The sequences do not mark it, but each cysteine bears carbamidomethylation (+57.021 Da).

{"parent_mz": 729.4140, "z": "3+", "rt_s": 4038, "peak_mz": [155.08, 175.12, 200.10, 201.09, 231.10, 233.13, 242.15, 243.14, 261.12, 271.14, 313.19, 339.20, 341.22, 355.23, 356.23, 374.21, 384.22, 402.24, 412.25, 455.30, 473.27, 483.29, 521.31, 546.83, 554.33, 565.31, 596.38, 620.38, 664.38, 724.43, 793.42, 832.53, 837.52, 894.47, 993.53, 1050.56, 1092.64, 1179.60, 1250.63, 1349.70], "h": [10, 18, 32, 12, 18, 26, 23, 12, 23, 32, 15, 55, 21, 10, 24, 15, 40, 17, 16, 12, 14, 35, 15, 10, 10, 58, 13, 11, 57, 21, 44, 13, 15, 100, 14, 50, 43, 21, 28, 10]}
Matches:
* AGAALVIAGLVAEGVTEVYNIR [firm, 99%]
PTMs: none
Calculated mass: 2185.2107 Da
Mass error: +4.3 ppm
Intensity explained: 74%
From protein: UDP-N-acetylglucosamine 1-carboxyvinyltransferase (murA, A3DHV1)
Organism: Acetivibrio thermocellus
Observed mass: 2185.220 Da
Residues the ladder does not order: A1-A3, A8-G9, N20-I21
Ions assigned: y1 175.12 | y3 402.24 | y4 565.31 | y5 664.38 | y6 793.42 | y7 894.47 | y8 993.53 | y9 1050.56 | y10 1179.60 | y11 1250.63 | y12 1349.70 | b3 200.10 | b4 271.14 | b5 384.22 | b6 483.29 | b7 596.38 | b9 724.43 | b10 837.52 | a4 243.14 | a5 356.23 | a6 455.30 | int(AE) 201.09 | int(TE) 231.10 | int(IAG) 242.15 | int(GAAL) 313.19 | int(VIAG) 341.22 | int(AALV) 355.23

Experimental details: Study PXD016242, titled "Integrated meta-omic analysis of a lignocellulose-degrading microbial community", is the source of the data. Recorded for this sample: organism: SEM1b microbial consortium (Ruminiclostridium thermocellum, Coprothermobacter proteolyticus, Methanothermobacter thermautotrophicus and others); material: cells from culture; medium: spruce cellulose medium; time: 18 h. Proteins were digested with trypsin. Fragmentation: HCD; instrument: Q Exactive.